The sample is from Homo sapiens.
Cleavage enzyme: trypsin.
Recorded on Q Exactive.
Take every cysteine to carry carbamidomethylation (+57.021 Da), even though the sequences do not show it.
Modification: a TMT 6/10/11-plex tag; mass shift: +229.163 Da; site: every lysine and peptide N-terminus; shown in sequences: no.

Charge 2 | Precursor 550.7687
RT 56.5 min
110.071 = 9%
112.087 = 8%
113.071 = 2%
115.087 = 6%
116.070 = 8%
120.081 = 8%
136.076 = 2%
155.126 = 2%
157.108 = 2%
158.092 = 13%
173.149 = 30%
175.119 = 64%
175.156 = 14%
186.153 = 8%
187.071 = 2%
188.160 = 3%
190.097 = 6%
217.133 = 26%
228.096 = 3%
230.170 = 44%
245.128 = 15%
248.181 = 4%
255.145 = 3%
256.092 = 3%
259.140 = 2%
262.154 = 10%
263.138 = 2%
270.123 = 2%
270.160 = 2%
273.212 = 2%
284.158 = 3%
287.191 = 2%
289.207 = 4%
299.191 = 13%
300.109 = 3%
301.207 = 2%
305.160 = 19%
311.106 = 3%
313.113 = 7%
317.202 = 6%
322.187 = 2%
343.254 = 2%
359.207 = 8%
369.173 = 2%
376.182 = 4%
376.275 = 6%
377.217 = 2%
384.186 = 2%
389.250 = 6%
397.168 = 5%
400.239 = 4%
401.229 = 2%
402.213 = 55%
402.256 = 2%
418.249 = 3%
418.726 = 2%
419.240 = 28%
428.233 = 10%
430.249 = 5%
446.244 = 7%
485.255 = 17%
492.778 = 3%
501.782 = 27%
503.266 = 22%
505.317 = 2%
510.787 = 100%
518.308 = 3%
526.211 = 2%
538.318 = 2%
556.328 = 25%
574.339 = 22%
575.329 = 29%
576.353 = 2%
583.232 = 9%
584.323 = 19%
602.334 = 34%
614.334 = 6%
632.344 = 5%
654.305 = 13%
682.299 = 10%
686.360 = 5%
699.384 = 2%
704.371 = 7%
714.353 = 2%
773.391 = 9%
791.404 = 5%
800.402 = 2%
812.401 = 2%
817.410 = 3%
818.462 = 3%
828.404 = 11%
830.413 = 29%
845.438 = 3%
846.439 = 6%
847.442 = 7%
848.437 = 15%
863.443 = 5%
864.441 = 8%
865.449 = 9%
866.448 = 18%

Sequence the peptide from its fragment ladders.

The 2+ precursor at m/z 550.7687 corresponds to a neutral mass of 1099.523 Da.

Reading from the C-terminal end, the y series starts at water plus a proton (19.018):
y1 175.119: +156.101 = R
y2 322.187: +147.068 = F
y3 419.240: +97.053 = P
y4 518.308: +99.068 = V
y5 575.329: +57.021 = G
y6 704.371: +129.042 = E
Subtracting the last y ion from MH+: 396.16 = S(+79.97) with the terminal +229.16

Stepping through the b ions from the N-terminus, beginning from a proton (1.007):
b1 397.168: +396.161 = S(+79.97) with the terminal +229.16
b2 526.211: +129.043 = E
b3 583.232: +57.021 = G
b4 682.299: +99.067 = V
MH+ - H2O - last b ion: 400.22 = residues left unassigned

matched_peptide = S(ph)EGVPFR; calculated_mass = 1099.527 Da.

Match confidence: 99%
Annotated peaks: 112.087 (imm R-NH3), 120.081 (imm F), 157.108 (y1-H2O), 158.092 (y1-NH3), 175.119 (y1), 230.170 (tag ion), 305.160 (y2-NH3), 322.187 (y2), 369.173 (a1), 397.168 (b1), 401.229 (y3-H2O), 402.213 (y3-NH3), 419.240 (y3), 428.233 (b2-H3PO4), 485.255 (b3-H3PO4), 501.782 (parent-H3PO4²⁺), 518.308 (y4), 526.211 (b2), 575.329 (y5), 583.232 (b3), 584.323 (b4-H3PO4), 654.305 (a4), 682.299 (b4), 686.360 (y6-H2O), 704.371 (y6)